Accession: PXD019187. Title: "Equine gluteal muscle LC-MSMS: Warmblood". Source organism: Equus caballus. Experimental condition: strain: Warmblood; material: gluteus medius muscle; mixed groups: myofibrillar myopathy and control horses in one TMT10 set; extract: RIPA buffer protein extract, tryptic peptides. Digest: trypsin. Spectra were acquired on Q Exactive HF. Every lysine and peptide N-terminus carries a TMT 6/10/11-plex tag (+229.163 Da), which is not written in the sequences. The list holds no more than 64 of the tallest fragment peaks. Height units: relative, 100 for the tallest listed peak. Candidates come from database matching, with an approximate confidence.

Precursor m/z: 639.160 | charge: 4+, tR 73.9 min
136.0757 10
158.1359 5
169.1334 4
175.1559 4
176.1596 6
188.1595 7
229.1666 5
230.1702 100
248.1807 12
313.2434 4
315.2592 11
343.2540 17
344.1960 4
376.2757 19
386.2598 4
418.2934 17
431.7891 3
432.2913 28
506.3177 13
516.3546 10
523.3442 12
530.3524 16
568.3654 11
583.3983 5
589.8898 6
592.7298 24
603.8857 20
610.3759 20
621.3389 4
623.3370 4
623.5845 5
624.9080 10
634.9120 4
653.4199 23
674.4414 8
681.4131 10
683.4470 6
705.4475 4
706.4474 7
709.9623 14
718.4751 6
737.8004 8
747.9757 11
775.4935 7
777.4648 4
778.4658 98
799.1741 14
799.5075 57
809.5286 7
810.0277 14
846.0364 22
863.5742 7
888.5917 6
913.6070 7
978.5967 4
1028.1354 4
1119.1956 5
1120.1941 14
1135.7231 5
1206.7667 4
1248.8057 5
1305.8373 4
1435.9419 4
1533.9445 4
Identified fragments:
| m/z | ion |
|---|---|
| 376.2757 | y(1) +K |
| 523.3442 | y(2) +F |
| 610.3759 | y(3) +S |
| 681.4131 | y(4) +A |
| 778.4658 | y(5) +P |
| 1135.7231 | y(6) +K |
| 568.3654 | y(6)^2 |
| 1248.8057 | y(7) +L |
| 624.9080 | y(7)^2 |
| 674.4414 | y(8)^2 +V |
| 747.9757 | y(9)^2 +F |
| 846.0364 | y(11)^2 +PV |
| 683.4470 | y(12)^3 +K |
| 737.8004 | y(13)^3 +Y |
| 343.2540 | b(1) +L |
| 506.3177 | b(2) +Y |
| 863.5742 | b(3) +K |
| 432.2913 | b(3)^2 |
| 530.3524 | b(5)^2 +PV |
| 1206.7667 | b(6) +F |
| 603.8857 | b(6)^2 |
| 1305.8373 | b(7) +V |
| 653.4199 | b(7)^2 |
| 709.9623 | b(8)^2 +L |
| 888.5917 | b(9)^2 +K |
| 592.7298 | b(9)^3 |
| 315.2592 | a(1) |
| 634.9120 | prec-NH3^4 |
| 344.1960 | internal PVF |
| 913.6070 | internal PVFVLK |
| 136.0757 | Imm-Y |
| 230.1702 | tag ion |
Peptide matches: {"LYKPVFVLKPASFK": "near certain"}
Molecular formula: C115[13C]16H209N21[15N]4O25 | Share of listed intensity explained: 68% | Backbone bonds with an ion: 12 of 13 | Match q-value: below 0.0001 | Source protein: Titin (TTN, A0A5F5PKC5) | Location: 1313-1326 | Organism: Equus caballus | Observed mass: 2552.611 Da | Order not fixed by the main ion series: P4-V5